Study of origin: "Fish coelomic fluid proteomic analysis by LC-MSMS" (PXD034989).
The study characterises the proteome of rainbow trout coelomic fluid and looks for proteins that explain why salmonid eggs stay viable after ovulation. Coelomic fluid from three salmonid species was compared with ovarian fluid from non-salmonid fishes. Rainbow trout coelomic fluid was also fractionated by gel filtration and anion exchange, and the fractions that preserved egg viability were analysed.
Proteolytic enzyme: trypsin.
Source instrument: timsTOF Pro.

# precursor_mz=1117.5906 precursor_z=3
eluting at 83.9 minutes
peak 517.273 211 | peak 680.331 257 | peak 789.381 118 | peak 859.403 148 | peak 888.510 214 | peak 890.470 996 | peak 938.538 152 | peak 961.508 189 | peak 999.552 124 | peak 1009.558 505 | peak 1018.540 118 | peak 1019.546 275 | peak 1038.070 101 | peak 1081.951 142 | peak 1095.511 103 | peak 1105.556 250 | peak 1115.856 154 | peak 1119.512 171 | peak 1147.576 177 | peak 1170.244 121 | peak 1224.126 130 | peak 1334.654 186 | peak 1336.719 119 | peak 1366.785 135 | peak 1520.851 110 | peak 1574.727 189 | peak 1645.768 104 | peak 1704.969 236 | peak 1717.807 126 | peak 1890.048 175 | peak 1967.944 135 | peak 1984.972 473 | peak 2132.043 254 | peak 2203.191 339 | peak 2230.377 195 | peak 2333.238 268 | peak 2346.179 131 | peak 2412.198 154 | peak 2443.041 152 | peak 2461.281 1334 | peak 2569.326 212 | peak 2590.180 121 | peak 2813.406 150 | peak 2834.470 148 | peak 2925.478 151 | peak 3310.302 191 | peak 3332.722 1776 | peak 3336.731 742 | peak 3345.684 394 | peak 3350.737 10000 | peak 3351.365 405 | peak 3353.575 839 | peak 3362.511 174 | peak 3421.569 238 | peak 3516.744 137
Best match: LQALLNERPLAFPGLAANQGEEGAPLYQDVR
Reliability: 99%
Could also be: none
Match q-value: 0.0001
Precursor neutral mass: 3349.750 Da
Order not shown by the fragments: L1-L4, L5-E7, P9-A11, P13-G14, P25-L26, Q28-R31
Annotated peaks: 517.273 y4, 680.331 y5, 859.403 y16^2, 888.510 b17^2, 890.470 y7, 938.538 b8, 961.508 y8, 1009.558 b19^2, 1018.540 y9, 1038.070 b20^2, 1147.576 y10, 1366.785 b12, 1520.851 b14, 1704.969 b16, 1717.807 y16, 1890.048 b18, 1967.944 y19-NH3, 1984.972 y19, 2132.043 y20, 2333.238 b22, 2461.281 b24, 2569.326 y24, 2834.470 b27, 2925.478 y27, 3350.737 prec